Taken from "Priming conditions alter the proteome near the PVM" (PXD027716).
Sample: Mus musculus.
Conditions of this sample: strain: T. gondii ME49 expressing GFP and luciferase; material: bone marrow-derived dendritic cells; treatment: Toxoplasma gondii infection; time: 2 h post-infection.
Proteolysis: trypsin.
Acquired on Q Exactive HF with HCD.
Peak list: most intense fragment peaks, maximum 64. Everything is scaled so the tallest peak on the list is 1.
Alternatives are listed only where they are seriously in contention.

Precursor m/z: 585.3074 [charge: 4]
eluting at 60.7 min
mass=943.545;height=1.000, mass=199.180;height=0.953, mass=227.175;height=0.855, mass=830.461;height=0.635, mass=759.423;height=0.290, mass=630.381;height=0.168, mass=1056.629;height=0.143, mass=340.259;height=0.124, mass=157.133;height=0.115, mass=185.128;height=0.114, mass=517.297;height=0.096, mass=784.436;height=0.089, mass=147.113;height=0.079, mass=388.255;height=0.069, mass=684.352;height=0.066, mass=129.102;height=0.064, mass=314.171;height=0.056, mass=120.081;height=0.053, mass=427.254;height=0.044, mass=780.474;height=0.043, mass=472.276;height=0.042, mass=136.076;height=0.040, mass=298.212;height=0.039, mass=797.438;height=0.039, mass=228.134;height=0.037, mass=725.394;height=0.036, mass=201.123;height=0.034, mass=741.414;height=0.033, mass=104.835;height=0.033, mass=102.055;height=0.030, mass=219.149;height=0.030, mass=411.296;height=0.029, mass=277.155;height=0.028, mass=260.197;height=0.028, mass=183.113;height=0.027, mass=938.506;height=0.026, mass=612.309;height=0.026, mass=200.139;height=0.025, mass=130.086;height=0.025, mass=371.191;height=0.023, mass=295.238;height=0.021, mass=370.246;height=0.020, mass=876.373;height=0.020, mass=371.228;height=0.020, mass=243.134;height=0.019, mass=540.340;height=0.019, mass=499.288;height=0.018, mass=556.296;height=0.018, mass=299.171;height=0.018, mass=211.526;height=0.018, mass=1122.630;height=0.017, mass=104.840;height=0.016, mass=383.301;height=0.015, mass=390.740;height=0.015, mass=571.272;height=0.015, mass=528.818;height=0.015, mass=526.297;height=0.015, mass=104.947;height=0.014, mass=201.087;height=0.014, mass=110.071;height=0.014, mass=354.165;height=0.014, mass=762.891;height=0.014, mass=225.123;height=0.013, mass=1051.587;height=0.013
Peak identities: y1+ +K = 147.11 | y5+ = 612.31 | y6+ +I = 725.39 | y8+ +NV = 938.51 | y9+ +I = 1051.59 | y9++ = 526.30 | y10+ +A = 1122.63 | b7+ = 876.37 | y1-H2O+ = 129.10 | y1-NH3+ = 130.09 | y9-H2O++ = 517.30 | imm E = 102.06 | imm H = 110.07
Call: M(ox)KDLEENLNIAINVIEAHQK
How sure: highly likely, 90%
Modifications: oxidation on M1
Matched intensity: 8%
Bonds covered: 7 of 19
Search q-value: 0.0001
Source protein: Ataxin-10 (Atxn10, P28658)
Position in protein: 190-209
Measured neutral mass: 2337.200 Da
Probably co-isolated: ILLAELEQLK (2+), giving b2+ = 227.18 | y2+ = 260.20 | b3+ = 340.26 | y3+ = 388.26 | b4+ = 411.30 | b5+ = 540.34 | y5+ = 630.38 | y6+ = 759.42 | y7+ = 830.46 | y8+ = 943.55 | y9+ = 1056.63